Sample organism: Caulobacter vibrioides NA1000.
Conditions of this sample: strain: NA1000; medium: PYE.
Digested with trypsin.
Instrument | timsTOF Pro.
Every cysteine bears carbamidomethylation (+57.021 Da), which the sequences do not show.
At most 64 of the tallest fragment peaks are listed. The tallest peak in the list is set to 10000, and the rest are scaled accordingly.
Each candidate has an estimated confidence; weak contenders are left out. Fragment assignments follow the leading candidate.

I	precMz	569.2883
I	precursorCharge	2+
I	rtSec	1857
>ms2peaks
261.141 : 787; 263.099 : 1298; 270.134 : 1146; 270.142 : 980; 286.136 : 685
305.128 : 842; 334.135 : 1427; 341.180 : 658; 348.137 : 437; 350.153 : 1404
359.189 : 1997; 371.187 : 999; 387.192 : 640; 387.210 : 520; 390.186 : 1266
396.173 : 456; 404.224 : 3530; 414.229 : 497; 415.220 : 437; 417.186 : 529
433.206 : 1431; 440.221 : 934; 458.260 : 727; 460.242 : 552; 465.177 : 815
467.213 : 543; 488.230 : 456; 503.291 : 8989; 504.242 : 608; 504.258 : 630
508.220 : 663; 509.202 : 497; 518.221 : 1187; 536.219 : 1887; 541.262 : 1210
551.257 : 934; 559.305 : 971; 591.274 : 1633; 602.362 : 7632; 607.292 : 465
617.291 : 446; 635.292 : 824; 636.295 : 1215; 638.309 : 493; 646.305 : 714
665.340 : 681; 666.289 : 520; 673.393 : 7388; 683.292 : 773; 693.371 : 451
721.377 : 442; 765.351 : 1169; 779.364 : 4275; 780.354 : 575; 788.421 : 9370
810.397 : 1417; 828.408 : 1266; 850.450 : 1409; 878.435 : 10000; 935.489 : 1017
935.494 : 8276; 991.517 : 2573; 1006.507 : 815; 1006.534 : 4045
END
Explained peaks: 404.224 is y3 | 503.291 is y4 | 602.362 is y5 | 673.393 is y6 | 788.421 is y7 | 935.494 is y8 | 1006.534 is y9 | 350.153 is b3 | 465.177 is b4 | 536.219 is b5 | 635.292 is b6 | 387.192 is y3-NH3 | 508.220 is a5 | 607.292 is a6 | 433.206 is int(FDAV)
Best candidate: MAFDAVVTQR
Match probability: 99%
Next best: nothing close
Mods: none | Formula: C49H80N14O15S | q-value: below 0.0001 | Protein: 3-ketoacyl-CoA thiolase (CCNA_00075, A0A0H3C565) | Location: 230-239 | Species: Caulobacter vibrioides | Observed mass: 1136.562 Da | Specificity: one end was not made by the enzyme | Residues whose order the peaks leave open: T8-R10